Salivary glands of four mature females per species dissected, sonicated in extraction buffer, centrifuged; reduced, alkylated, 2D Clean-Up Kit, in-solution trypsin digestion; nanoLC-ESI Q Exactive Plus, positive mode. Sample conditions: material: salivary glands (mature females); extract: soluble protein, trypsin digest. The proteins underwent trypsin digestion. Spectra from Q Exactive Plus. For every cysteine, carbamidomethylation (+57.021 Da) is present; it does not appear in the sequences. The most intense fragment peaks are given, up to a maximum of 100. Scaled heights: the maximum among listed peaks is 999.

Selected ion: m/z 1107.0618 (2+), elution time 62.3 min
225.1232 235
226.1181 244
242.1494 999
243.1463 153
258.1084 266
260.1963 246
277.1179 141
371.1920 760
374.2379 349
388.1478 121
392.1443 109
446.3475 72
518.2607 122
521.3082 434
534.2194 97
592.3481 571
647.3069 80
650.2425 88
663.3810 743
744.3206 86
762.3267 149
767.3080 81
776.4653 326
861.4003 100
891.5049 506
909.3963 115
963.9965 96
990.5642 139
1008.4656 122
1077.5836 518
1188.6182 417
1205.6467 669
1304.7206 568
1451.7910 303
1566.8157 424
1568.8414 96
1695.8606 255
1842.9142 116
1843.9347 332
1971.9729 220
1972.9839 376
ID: IQEFEDFVQSVDIAAFNKI - 99%
Modified residues: none; Monoisotopic mass: 2212.1052 Da; Matched intensity: 90%; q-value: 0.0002; Stretches of unproven order: I1-Q2, K18-I19
Marked peaks: 225.1232 -> b2-NH3, 242.1494 -> b2, 243.1463 -> int NK, 258.1084 -> int QE, 260.1963 -> y2, 277.1179 -> int EF, 371.1920 -> b3, 374.2379 -> y3, 392.1443 -> int FED, 518.2607 -> b4, 521.3082 -> y4, 534.2194 -> int QEFE, 592.3481 -> y5, 647.3069 -> b5, 663.3810 -> y6, 744.3206 -> b6-H2O, 762.3267 -> b6, 776.4653 -> y7, 891.5049 -> y8, 909.3963 -> b7, 990.5642 -> y9, 1008.4656 -> b8, 1077.5836 -> y10, 1188.6182 -> y11-NH3, 1205.6467 -> y11, 1304.7206 -> y12, 1451.7910 -> y13, 1566.8157 -> y14, 1695.8606 -> y15, 1842.9142 -> y16, 1971.9729 -> y17, 1972.9839 -> y17 iso1